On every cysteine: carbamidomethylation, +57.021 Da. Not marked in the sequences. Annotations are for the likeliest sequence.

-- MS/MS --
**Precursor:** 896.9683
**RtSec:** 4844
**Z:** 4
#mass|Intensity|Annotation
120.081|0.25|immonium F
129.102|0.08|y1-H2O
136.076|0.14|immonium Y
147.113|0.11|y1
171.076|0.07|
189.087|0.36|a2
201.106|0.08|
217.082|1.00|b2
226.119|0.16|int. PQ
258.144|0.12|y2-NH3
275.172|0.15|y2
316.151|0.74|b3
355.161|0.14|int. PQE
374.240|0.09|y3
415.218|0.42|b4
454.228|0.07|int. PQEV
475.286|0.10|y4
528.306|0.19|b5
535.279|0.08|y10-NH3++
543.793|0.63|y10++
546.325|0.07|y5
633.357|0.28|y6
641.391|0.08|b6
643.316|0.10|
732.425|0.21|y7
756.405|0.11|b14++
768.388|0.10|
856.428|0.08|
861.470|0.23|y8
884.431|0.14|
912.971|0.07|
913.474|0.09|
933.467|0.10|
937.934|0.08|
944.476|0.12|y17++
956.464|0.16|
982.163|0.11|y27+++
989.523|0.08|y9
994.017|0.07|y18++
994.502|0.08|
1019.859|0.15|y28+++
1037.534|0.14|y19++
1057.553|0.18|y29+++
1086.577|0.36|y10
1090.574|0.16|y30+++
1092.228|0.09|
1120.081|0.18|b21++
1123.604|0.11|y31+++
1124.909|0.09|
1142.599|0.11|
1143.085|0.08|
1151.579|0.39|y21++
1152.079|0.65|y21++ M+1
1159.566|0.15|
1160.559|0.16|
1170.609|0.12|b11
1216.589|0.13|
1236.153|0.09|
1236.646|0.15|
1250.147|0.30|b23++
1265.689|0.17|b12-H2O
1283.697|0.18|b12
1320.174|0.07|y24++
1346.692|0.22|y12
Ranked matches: {"SEVVILFSAHSLPMSVVNRGDPYPQEVSATVQK": "99%"}
Modified residues: none
Calculated monoisotopic mass: 3583.8345 Da
Matched intensity: 81%
Bonds covered: 22 of 32
Observed mass: 3583.844 Da
Order not shown by the fragments: S1-E2, F7-A9, H10-S11, P13-M14, V17-D21, P22-Y23

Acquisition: Sample from Homo sapiens. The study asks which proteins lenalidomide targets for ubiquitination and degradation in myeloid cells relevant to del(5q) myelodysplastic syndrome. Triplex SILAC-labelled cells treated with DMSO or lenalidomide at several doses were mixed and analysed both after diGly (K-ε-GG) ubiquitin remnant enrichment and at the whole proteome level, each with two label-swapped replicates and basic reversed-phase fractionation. The sample: extract: whole proteome; method: triplex SILAC (light/medium/heavy), basic reversed-phase fractionation, Q Exactive; silac mix: light DMSO, medium lenalidomide 1 uM, heavy lenalidomide 10 uM; fraction: 02. The proteins underwent trypsin digestion. The experiment used HCD for fragmentation.